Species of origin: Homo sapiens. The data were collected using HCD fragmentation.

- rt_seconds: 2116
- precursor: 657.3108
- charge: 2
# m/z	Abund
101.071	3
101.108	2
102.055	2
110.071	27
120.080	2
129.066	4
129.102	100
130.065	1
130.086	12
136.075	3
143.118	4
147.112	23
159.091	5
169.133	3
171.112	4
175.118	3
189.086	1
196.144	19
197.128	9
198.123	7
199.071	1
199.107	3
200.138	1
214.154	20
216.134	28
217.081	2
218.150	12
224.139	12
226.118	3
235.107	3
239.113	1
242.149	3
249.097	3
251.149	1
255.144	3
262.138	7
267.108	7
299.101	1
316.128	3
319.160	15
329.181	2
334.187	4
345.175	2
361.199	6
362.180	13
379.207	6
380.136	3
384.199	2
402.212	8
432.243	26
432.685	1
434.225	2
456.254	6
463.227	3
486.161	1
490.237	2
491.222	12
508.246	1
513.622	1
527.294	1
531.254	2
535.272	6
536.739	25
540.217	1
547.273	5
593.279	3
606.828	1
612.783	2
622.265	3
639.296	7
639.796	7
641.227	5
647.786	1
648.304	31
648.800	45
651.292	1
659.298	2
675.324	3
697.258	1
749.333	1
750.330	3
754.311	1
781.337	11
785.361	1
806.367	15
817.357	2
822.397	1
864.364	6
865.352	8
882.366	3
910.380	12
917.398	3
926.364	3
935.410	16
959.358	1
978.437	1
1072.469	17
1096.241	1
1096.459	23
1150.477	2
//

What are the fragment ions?
m/z 147.112: y1
m/z 262.138: y2
m/z 319.160: y3
m/z 432.243: y4
m/z 547.273: y5
m/z 675.324: y6
m/z 806.367: y7
m/z 935.410: y8
m/z 1072.469: y9
m/z 536.739: y9 2+
m/z 593.279: y10 2+
m/z 242.149: b2
m/z 379.207: b3
m/z 508.246: b4
m/z 639.296: b5
m/z 882.366: b7
m/z 129.102: y1-H2O
m/z 130.086: y1-NH3
m/z 917.398: y8-H2O
m/z 224.139: b2-H2O
m/z 361.199: b3-H2O
m/z 362.180: b3-NH3
m/z 490.237: b4-H2O
m/z 491.222: b4-NH3
m/z 622.265: b5-NH3
m/z 749.333: b6-H2O
m/z 864.364: b7-H2O
m/z 865.352: b7-NH3
m/z 432.685: b7-H2O 2+
m/z 978.437: b8-NH3
m/z 1150.477: b10-NH3
m/z 101.071: a1
m/z 214.154: a2
m/z 648.304: parent-H2O 2+
m/z 648.800: parent-NH3 2+
m/z 143.118: internal LG-CO
m/z 171.112: internal LG
m/z 239.113: internal HE-CO
m/z 249.097: internal HE-H2O
m/z 251.149: internal IH
m/z 267.108: internal HE
m/z 101.108: imm K
m/z 102.055: imm E
m/z 110.071: imm H

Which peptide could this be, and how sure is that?
QIHEMQDLGDK - 99%
Another precursor seems to contribute: SKWEMDTSEAK, 2+, precursor 656.30. Ions: b2 216.134, y2 218.150, b3 402.212, y4 434.225, b4 531.254, y5 535.272, y7 781.337, y8 910.380, y9 1096.459